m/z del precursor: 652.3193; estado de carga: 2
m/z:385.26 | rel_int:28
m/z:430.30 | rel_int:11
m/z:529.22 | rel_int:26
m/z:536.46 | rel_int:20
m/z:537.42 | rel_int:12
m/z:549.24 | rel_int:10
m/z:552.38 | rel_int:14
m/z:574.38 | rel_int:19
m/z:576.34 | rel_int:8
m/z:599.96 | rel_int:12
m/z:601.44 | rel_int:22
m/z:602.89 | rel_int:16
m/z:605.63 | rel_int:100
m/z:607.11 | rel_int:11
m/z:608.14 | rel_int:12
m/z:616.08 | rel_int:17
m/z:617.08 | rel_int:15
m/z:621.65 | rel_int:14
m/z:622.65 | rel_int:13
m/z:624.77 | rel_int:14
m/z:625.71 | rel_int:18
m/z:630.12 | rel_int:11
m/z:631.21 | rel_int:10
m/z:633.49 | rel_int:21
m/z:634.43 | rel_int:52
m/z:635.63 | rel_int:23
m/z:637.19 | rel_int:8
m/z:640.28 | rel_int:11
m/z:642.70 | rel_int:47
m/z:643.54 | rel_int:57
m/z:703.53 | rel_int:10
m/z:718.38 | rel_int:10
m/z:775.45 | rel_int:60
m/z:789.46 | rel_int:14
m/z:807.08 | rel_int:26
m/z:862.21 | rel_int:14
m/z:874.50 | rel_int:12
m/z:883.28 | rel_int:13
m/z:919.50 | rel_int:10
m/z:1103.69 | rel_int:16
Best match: VTNDVC[Propionamide]SEPLR [good]
Chemical formula: C53H90N16O20S
Theoretical neutral mass: 1302.6238 Da
Precursor mass error: +0.2 ppm
Backbone bonds with an ion: 6 of 10
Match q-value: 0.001
Source protein: Latent-transforming growth factor beta-binding protein 2 (LTBP2, Q14767)
Residues whose order the peaks leave open: N3-D4, S7-E8, P9-R11
Peak assignments:
y3 385.26
b4 430.30
b5 529.22
y9++ 552.38
y5 601.44
y10++ 602.89
p-H2O++ 643.54
b6 703.53
y6 775.45
y7 874.50
b8 919.50
y9 1103.69

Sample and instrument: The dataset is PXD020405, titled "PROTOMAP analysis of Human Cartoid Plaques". Species of origin: Homo sapiens. Recorded for this sample: material: carotid atherosclerotic plaque tissue; clinical group: carotid atherosclerosis; method: SDS-PAGE in-gel tryptic digest, label-free LC-MS/MS; fraction: gel band 3. The peptides result from digestion with trypsin. MS2 fragmentation method: CID. The fragment scans are low resolution (about ±0.5 m/z).